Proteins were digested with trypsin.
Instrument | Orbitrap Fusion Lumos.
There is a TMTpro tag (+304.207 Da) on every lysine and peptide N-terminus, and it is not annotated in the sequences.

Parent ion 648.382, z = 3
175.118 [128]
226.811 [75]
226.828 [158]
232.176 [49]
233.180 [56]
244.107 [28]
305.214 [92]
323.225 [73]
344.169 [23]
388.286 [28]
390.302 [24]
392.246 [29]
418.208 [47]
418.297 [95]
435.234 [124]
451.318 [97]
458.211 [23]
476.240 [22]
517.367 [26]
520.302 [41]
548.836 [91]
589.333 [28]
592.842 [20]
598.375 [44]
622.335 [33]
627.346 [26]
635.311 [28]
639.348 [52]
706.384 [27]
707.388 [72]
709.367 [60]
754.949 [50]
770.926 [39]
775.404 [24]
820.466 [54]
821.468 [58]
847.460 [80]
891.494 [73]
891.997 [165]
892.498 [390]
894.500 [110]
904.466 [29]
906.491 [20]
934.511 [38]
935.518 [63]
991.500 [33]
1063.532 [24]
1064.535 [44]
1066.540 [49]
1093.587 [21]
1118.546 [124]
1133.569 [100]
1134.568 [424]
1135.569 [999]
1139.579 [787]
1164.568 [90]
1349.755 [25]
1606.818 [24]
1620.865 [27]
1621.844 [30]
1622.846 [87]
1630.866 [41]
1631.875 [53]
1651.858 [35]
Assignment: LMKDVIAEPYR
Match probability: 0.90
Mods: only the fixed ones
Theoretical neutral mass: 1942.1207 Da
Matched intensity: 14%
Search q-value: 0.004
Measured neutral mass: 1942.124 Da
Stretches of unproven order: M2-D4, A7-E8, P9-Y10
Ion assignments:
175.118 [128] [y1]
226.811 [75] [?]
226.828 [158] [?]
232.176 [49] [?]
233.180 [56] [?]
244.107 [28] [?]
305.214 [92] [whole tag]
323.225 [73] [?]
344.169 [23] [?]
388.286 [28] [?]
390.302 [24] [a1]
392.246 [29] [?]
418.208 [47] [y3-NH3]
418.297 [95] [b1]
435.234 [124] [y3]
451.318 [97] [?]
458.211 [23] [?]
476.240 [22] [?]
517.367 [26] [?]
520.302 [41] [?]
548.836 [91] [b4 2+]
589.333 [28] [?]
592.842 [20] [?]
598.375 [44] [b5 2+]
622.335 [33] [?]
627.346 [26] [?]
635.311 [28] [y5]
639.348 [52] [?]
706.384 [27] [?]
707.388 [72] [?]
709.367 [60] [?]
754.949 [50] [b8 2+]
770.926 [39] [?]
775.404 [24] [?]
820.466 [54] [?]
821.468 [58] [?]
847.460 [80] [y7]
891.494 [73] [?]
891.997 [165] [?]
892.498 [390] [?]
894.500 [110] [?]
904.466 [29] [?]
906.491 [20] [?]
934.511 [38] [?]
935.518 [63] [?]
991.500 [33] [?]
1063.532 [24] [?]
1064.535 [44] [?]
1066.540 [49] [?]
1093.587 [21] [?]
1118.546 [124] [?]
1133.569 [100] [?]
1134.568 [424] [?]
1135.569 [999] [?]
1139.579 [787] [?]
1164.568 [90] [?]
1349.755 [25] [?]
1606.818 [24] [?]
1620.865 [27] [?]
1621.844 [30] [?]
1622.846 [87] [?]
1630.866 [41] [?]
1631.875 [53] [?]
1651.858 [35] [?]